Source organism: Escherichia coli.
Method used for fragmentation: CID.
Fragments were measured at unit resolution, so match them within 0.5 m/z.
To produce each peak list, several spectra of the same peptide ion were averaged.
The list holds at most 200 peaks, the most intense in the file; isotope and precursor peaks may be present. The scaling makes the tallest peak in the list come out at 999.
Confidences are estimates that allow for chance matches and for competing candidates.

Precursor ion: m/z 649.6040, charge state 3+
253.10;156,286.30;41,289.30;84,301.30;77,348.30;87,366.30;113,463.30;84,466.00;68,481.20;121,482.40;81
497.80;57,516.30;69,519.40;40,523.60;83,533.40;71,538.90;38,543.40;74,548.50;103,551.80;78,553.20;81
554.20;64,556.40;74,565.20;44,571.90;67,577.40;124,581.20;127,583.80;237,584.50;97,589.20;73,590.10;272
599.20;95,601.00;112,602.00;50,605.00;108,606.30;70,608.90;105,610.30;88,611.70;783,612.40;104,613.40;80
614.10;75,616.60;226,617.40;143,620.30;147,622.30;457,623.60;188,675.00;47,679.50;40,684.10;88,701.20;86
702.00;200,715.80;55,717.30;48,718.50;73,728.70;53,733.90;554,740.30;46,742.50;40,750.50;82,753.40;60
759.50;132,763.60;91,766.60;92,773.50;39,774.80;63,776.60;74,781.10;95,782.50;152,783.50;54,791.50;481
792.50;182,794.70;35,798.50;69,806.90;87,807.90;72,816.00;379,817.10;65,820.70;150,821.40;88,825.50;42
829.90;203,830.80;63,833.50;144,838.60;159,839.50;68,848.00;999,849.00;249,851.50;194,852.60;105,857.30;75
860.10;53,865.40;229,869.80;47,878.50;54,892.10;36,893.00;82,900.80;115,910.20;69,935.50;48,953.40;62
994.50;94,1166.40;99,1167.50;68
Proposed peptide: DHLDYHGDM(ox)EHYEAAK
Confidence in the match: 0.99
PTMs: oxidation on M9; Source protein: UDP-N-acetylmuramoyl-L-alanyl-D-glutamate--2,6-diaminopimelate ligase (murE, P22188); Order not fixed by the main ion series: Y5-H6, G7-D8, M9-E10, Y12-E13
Assigned peaks: 253.10 b2, 289.30 y3, 366.30 b3, 481.20 b4, 497.80 y8++, 581.20 y5, 583.80 y10++, 611.70 y15+++, 684.10 b11++, 718.50 y6, 733.90 y12++, 791.50 y13++, 829.90 b13++, 848.00 y14++, 865.40 b14++, 900.80 b15++, 953.40 b8, 994.50 y8, 1166.40 y10, 1167.50 y10 isotope